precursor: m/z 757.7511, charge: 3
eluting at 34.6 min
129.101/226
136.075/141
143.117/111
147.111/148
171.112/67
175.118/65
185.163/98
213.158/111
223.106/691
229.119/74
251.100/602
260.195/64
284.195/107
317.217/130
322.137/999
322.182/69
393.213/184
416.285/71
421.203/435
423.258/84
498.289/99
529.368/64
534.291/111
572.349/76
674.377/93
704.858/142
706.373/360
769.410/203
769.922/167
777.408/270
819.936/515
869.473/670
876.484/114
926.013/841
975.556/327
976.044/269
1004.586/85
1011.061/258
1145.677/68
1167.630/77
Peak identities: y(1) +K = 147.111; y(2) +L = 260.195; y(3) +Y = 423.258; y(6) +PGE = 706.373; y(7) +A = 777.408; y(8) +V = 876.484; y(9) +K = 1004.586; y(10) +Y = 1167.630; y(14) 2+ = 769.410; y(15) 2+ +T = 819.936; y(16) 2+ +V = 869.473; y(17) 2+ +I = 926.013; y(18) 2+ +V = 975.556; y(19) 2+ +A = 1011.061; y(19) 3+ = 674.377; b(2) +SY = 251.100; b(3) +A = 322.137; b(4) +V = 421.203; b(5) +I = 534.291; y(1)-H2O = 129.101; a(2) = 223.106; a(4) = 393.213; internal AV-CO = 143.117; internal AV = 171.112; internal VI-CO = 185.163; internal VI = 213.158; internal AVI = 284.195; Imm-Y = 136.075
Proposed peptides:
- SYAVIVTGGKQYKVAPGEYLK [0.99]
Modified residues: none
Chemical formula: C106H167N25O30
Precursor mass error: +0.2 ppm
Intensity explained: 86%
Bonds covered: 14 of 20
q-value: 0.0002
Precursor neutral mass: 2270.231 Da

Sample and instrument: Proteins were proteolysed with trypsin. These are HCD spectra acquired on Orbitrap Exploris 480.